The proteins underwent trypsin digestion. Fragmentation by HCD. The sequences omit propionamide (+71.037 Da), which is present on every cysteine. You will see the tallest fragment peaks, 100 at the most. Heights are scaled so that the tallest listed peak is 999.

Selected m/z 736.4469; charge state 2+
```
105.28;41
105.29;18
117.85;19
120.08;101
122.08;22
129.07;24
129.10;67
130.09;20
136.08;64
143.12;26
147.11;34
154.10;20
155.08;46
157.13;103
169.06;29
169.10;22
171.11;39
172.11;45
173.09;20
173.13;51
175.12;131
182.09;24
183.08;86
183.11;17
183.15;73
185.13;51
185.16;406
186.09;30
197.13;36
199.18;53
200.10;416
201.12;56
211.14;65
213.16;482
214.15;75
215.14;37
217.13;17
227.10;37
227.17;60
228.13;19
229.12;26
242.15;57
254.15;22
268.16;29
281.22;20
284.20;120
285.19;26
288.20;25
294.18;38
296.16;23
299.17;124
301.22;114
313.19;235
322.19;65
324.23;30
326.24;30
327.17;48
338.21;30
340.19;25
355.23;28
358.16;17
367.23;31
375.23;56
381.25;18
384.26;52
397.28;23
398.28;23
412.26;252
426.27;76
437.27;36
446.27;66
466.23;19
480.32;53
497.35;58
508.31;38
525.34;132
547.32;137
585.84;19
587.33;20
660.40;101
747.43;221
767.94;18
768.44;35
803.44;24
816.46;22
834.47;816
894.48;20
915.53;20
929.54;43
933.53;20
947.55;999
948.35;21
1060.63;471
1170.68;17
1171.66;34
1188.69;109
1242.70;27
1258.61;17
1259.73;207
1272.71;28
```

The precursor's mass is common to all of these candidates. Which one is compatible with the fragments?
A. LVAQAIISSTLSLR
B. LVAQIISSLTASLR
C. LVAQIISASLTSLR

B, peptide LVAQIISSLTASLR. Ion matches (b and y): 9 for A, 16 for B and 13 for C.

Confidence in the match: 0.99
Labelled peaks: 947.55 = y9, 834.47 = y8, 213.16 = b2, 1060.63 = y10, 200.10 = internal-AQ, 185.16 = a2, 412.26 = b4, 313.19 = internal-AQI, 747.43 = y7, 1259.73 = y12, 547.32 = y5, 525.34 = b5, 175.12 = y1, 299.17 = internal-VAQ, 284.20 = b3, 1188.69 = y11, 660.40 = y6, 426.27 = internal-AQII, 214.15 = internal-QI-CO, 446.27 = y4, 227.17 = internal-II, 497.35 = a5, 242.15 = internal-QI, 375.23 = y3, 201.12 = internal-IS, 199.18 = internal-II-CO, 384.26 = a4, 173.13 = internal-IS-CO, 155.08 = internal-TA-H2O, 172.11 = internal-AQ-CO, 929.54 = y9-H2O, 171.11 = internal-VA, 508.31 = b5-NH3, 215.14 = internal-LT, 197.13 = internal-LT-H2O, 1171.66 = y11-NH3, 355.23 = internal-QII, 1242.70 = y12-NH3, 143.12 = internal-VA-CO, 288.20 = y2, 816.46 = y8-H2O, 173.09 = internal-TA, 585.84 = y11-H2O++, 1170.68 = y11-H2O, 183.11 = internal-IS-H2O